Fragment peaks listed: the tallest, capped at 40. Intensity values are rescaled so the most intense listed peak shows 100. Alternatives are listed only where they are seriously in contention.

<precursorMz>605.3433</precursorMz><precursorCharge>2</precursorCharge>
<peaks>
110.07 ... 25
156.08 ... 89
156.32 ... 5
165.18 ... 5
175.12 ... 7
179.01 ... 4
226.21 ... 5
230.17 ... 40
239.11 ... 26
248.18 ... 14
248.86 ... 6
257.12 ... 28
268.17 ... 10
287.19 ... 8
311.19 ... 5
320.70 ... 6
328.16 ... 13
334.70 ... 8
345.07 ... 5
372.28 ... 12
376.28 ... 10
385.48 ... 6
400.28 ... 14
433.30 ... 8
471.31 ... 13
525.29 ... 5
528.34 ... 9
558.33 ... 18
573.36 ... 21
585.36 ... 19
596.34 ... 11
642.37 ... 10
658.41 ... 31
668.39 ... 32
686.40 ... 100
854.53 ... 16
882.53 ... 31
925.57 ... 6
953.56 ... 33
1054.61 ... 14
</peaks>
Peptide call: [+229.1629]-GLAGGTPVATH [99%]
Modified residues: a TMT 6/10/11-plex tag on the N-terminus; Precursor error: +0.3 ppm; Backbone bonds with an ion: 9 of 10; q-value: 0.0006; Observed mass: 1208.672 Da; Cleavage: one end was not made by the enzyme
Matched peaks:
m/z 156.08: y1
m/z 257.12: y2
m/z 328.16: y3
m/z 287.19: b1
m/z 400.28: b2
m/z 471.31: b3
m/z 528.34: b4
m/z 585.36: b5
m/z 686.40: b6
m/z 882.53: b8
m/z 953.56: b9
m/z 1054.61: b10
m/z 239.11: y2-H2O
m/z 668.39: b6-H2O
m/z 372.28: a2
m/z 658.41: a6
m/z 854.53: a8
m/z 925.57: a9
m/z 596.34: parent-H2O++
m/z 268.17: int. PVA
m/z 110.07: imm. H
m/z 230.17: whole tag

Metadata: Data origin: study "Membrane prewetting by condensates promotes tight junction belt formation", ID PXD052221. The specimen is from Canis lupus familiaris. Sample conditions: strain: MDCK-II. The protease used was trypsin. Mass spectrometer used: Orbitrap Fusion Lumos.